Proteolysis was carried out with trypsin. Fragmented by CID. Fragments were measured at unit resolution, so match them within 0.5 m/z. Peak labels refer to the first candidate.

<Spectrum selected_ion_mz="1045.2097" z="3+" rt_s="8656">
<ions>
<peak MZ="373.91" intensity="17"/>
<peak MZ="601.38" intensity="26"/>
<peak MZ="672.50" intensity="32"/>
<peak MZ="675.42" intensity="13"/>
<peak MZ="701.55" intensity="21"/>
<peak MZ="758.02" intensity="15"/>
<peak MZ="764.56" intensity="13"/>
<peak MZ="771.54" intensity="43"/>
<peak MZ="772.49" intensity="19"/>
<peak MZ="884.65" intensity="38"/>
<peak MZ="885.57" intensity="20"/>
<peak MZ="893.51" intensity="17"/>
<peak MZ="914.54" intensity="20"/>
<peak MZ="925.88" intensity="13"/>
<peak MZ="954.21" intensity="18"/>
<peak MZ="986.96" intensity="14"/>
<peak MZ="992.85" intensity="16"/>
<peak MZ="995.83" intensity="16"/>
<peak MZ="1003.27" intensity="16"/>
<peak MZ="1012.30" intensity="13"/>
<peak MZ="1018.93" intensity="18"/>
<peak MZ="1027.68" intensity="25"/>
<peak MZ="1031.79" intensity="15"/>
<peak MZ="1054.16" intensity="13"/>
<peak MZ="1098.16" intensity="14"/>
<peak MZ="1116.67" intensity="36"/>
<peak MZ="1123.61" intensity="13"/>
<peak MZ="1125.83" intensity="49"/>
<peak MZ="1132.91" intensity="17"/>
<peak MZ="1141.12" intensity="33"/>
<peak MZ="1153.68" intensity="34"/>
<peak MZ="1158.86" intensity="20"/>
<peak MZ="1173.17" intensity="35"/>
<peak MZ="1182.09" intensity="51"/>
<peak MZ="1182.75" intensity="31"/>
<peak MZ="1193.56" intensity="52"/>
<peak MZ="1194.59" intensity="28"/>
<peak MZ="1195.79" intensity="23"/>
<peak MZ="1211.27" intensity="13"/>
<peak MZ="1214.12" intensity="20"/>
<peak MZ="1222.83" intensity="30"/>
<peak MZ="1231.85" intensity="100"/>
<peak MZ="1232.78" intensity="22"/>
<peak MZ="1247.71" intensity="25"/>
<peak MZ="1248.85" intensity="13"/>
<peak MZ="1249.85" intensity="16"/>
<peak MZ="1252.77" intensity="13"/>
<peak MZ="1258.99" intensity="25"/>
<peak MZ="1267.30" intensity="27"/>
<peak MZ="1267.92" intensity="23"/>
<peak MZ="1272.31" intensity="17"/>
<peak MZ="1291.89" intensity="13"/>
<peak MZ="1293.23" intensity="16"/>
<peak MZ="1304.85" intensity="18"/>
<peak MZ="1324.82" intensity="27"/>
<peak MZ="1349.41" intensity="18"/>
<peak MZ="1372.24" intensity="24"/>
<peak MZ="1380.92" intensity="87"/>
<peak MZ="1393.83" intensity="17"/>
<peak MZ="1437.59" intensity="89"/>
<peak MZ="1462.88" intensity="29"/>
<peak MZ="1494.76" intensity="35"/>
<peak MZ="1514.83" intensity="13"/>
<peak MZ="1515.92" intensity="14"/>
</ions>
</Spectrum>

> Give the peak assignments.
y5 = 601.38; y6 +A = 672.50; y7 +V = 771.54; y8 +L = 884.65; y9 +F = 1031.79; y11 +DT = 1247.71; y27^3 = 1012.30; b10 = 1153.68; b12^2 +PV = 675.42; b13 +L = 1462.88; b20^2 = 1125.83; b21^2 +L = 1182.09; b22^2 +V = 1231.85; b23^2 +A = 1267.30; b25^2 +NI = 1380.92; b26^2 +I = 1437.59; y12-NH3 = 1393.83; b20-H2O^2 = 1116.67; b22-H2O^2 = 1222.83; b21-H2O^2 or y21^2 = 1173.17; y7 iso1 = 772.49; y8 iso1 = 885.57; y11 iso1 = 1248.85

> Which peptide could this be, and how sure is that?
VINFANEHDLPVLSSSYDTFLVANIINK, probability 0.99

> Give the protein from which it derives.
CBS domain DNA-binding protein (NWMN_1599, A0A0H3KH07), residues 149 to 176.

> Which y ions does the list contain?
y5, y6, y7, y8, y9, y11 and y27.

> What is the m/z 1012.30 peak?
m/z 1012.30: y27^3, the last 27 residues (INFANEHDLPVLSSSYDTFLVANIINK), charge 3+.